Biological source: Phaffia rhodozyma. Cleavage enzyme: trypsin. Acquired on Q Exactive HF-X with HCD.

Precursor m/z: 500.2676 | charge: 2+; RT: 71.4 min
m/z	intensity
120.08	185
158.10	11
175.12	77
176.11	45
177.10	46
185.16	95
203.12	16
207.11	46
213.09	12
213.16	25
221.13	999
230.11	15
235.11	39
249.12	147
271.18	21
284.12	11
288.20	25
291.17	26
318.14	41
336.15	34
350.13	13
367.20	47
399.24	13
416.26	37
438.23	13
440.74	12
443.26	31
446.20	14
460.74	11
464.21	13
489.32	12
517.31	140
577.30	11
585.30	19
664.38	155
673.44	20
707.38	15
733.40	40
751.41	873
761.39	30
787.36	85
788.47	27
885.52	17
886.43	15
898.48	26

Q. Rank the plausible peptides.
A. TFSFTQIR, probability 99%

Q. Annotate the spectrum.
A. {"a(2)": 221.13, "y(6)": 751.41, "F immonium": 120.08, "y(5)": 664.38, "b(2)": 249.12, "y(4)": 517.31, "y(1)": 175.12, "y(6)-H2O++": 367.20, "internal FS-CO": 207.11, "b(3)-H2O": 318.14, "y(6)-H2O": 733.40, "internal FS": 235.11, "y(3)": 416.26, "b(3)": 336.15, "y(7)": 898.48, "y(2)": 288.20, "y(2)-NH3": 271.18, "internal TQ": 230.11, "internal SFTQ": 464.21, "y(3)-NH3": 399.24, "y(7)-H2O++": 440.74}

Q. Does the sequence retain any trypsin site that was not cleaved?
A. Missed cleavages: none.

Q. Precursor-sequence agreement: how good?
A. The m/z calculates to 500.2665, so the error is +2.1 ppm.

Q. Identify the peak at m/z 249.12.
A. The signal at m/z 249.12 corresponds to b(2), namely the first 2 residues (TF), charge 1+.

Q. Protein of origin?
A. Phosphoinositide phosphatase SAC1 (A0A0F7SKH9), residues 472 to 479.